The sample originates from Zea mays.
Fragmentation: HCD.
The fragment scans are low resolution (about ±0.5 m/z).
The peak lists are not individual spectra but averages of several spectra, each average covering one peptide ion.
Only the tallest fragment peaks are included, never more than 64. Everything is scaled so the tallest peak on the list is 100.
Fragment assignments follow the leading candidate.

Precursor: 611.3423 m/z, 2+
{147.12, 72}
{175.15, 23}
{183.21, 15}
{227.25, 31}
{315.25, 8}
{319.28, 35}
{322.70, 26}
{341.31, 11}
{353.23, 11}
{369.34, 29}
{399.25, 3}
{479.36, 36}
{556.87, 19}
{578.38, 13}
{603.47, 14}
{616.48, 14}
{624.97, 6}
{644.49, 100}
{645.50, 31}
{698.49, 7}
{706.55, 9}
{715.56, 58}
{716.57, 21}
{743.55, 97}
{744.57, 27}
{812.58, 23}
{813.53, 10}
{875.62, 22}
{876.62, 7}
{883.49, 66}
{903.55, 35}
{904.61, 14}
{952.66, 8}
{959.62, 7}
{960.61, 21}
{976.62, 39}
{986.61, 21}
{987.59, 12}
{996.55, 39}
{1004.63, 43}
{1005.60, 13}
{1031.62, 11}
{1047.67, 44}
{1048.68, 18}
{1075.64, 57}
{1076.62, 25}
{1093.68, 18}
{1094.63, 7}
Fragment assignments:
147.12  y1
319.28  y3
479.36  y4
578.38  y5
706.55  y6
952.66  y8
369.34  b3
644.49  b5
743.55  b6
903.55  b7
1004.63  b8
1075.64  b9
986.61  b8-18
341.31  a3
616.48  a5
645.50  b5 13C
744.57  b6 13C
904.61  b7 13C
1005.60  b8 13C
1076.62  b9 13C
Likeliest peptide: RLVFQVC(+57.02)TAK - secure, 99%
Formula: C54H92N16O14S
Calculated mass: 1220.6700 Da